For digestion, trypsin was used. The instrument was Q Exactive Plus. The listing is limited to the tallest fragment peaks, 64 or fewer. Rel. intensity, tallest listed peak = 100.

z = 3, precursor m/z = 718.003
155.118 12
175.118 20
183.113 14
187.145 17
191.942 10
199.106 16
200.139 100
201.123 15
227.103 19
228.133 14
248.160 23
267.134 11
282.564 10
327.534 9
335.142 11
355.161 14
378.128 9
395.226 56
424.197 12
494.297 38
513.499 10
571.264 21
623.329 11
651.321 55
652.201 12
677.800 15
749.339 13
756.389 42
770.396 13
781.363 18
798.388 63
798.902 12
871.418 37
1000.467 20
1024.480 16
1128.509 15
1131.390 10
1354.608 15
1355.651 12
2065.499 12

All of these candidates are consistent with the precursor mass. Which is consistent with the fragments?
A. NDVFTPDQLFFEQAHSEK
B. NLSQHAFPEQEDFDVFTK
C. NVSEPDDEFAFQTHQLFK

B. Totals of matched b and y ions: 0 for A, 13 for B and 0 for C.

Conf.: high
Identified fragments: {"y2": 248.160, "y3": 395.226, "y4": 494.297, "y6": 756.389, "y7": 871.418, "y8": 1000.467, "y9": 1128.509, "y11": 1354.608, "y11²⁺": 677.800, "b2": 228.133, "b6": 651.321, "b7": 798.388, "b9": 1024.480, "b7-NH3": 781.363, "a2": 200.139, "a7": 770.396, "LS-H2O internal": 183.113, "PE-CO internal": 199.106, "LS internal": 201.123, "PE internal": 227.103, "PEQ internal": 355.161, "DFD internal": 378.128}